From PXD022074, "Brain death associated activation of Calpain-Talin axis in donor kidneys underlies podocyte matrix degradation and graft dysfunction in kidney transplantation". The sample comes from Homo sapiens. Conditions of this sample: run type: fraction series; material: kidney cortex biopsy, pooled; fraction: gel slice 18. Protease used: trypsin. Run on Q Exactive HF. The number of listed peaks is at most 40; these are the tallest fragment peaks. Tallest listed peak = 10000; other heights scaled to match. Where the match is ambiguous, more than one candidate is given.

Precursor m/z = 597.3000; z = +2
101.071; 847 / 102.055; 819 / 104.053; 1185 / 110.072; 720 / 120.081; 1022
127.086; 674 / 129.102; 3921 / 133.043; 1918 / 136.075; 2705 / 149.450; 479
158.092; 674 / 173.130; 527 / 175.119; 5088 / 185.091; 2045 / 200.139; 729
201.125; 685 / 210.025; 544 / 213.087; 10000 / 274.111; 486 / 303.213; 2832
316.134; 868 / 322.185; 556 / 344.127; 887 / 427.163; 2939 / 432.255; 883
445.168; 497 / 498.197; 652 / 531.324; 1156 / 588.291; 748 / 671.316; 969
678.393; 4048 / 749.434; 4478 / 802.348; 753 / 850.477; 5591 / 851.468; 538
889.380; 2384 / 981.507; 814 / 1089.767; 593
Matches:
1. (+26)-EGMTAFVEKR	90%
PTMs: an acetaldehyde adduct on the N-terminus
Calculated mass: 1192.5910 Da
Precursor mass error: -4.7 ppm
Backbone bonds with an ion: 8 of 9
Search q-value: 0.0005
From protein: Enoyl-CoA hydratase, mitochondrial (ECHS1, P30084)
Location: 274-283
Precursor neutral mass: 1192.585 Da
Order not fixed by the main ion series: E1-G2
Interpreted peaks: 102.055 [immonium E], 104.053 [immonium M], 120.081 [immonium F], 158.092 [y1-NH3], 175.119 [y1], 185.091 [a2], 213.087 [b2], 303.213 [y2], 316.134 [a3], 344.127 [b3], 427.163 [b4-H2O], 432.255 [y3], 498.197 [b5-H2O], 531.324 [y4], 588.291 [parent-H2O 2+], 678.393 [y5], 749.434 [y6], 850.477 [y7]